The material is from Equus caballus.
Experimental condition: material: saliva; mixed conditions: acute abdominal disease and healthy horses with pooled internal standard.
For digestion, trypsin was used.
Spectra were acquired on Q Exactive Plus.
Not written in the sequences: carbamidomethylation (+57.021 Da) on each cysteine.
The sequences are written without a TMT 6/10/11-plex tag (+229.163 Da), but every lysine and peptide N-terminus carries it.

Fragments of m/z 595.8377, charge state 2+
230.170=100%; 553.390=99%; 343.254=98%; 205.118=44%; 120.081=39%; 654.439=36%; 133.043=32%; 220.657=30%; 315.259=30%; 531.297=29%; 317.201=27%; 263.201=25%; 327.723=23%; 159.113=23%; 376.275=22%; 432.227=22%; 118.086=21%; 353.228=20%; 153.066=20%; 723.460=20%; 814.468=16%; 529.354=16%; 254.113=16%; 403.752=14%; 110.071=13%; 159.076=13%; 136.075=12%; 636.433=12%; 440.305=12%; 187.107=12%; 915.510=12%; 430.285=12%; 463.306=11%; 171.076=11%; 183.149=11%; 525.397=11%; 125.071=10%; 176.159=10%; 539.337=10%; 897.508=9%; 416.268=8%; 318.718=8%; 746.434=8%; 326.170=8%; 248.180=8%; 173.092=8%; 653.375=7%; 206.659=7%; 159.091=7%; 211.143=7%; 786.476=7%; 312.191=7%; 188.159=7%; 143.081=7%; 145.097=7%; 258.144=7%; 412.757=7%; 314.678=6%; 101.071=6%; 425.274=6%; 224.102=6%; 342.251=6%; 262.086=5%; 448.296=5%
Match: IPITCTASV
Est. probability: 99%
Mods: only the fixed ones; Calculated monoisotopic mass: 1189.6580 Da; Mass error: +2.4 ppm; Bonds covered: 8 of 8; Peptide ends: one end was not made by the enzyme; Order not fixed by the main ion series: none
Peak annotations:
ion	m/z
y1	118.086
imm(C(cam))	133.043
y2-H2O	187.107
y2	205.118
whole tag	230.170
y3-H2O	258.144
PIT internal	312.191
a1	315.259
b1	343.254
b2	440.305
a3	525.397
b3	553.390
b4-H2O	636.433
b4	654.439
a5	786.476
b5	814.468
b6-H2O	897.508
b6	915.510